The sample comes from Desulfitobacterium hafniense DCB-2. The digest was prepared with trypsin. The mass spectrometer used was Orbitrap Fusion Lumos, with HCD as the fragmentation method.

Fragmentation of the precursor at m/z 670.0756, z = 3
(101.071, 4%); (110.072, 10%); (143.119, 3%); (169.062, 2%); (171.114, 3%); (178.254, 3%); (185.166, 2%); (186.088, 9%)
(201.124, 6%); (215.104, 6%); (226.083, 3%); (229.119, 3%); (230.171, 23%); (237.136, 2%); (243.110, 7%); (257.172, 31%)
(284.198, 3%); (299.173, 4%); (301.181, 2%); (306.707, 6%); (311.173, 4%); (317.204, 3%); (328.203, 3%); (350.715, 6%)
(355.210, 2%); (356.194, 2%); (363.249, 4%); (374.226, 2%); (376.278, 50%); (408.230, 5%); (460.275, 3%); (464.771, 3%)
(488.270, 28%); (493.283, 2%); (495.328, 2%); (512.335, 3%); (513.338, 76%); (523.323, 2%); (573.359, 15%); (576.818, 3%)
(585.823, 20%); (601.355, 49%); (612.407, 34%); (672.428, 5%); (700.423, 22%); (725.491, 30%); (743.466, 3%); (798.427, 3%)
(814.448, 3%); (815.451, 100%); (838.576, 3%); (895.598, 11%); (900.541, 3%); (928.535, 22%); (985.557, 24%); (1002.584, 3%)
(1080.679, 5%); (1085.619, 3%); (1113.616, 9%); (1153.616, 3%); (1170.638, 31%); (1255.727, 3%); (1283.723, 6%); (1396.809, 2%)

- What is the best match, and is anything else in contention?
  1. [TMT6plex]-SGNLVDLGQGILVHK[TMT6plex], probability 0.99

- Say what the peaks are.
  y1 376.278
y2 513.338
y2++ 257.172
y3 612.407
y3++ 306.707
y4 725.491
y4++ 363.249
y5 838.576
y6 895.598
y7++ 512.335
y8 1080.679
b1 317.204
b2 374.226
b3 488.270
b4 601.355
b5 700.423
b6 815.451
b7 928.535
b8 985.557
b9 1113.616
b10 1170.638
b11 1283.723
b12 1396.809
y2-H2O 495.328
b6-NH3 798.427
b10-NH3 1153.616
a3 460.275
a4 573.359
a5 672.428
a7 900.541
a9 1085.619
a11 1255.727
internal LG-CO 143.119
internal LG 171.114
internal GQ 186.088
internal DL-CO 201.124
internal VD 215.104
internal DL 229.119
internal VH 237.136
internal GQG 243.110
internal GIL 284.198
internal LGQ 299.173
internal LGQG 356.194
immonium Q 101.071
immonium H 110.072
cleaved tag 230.171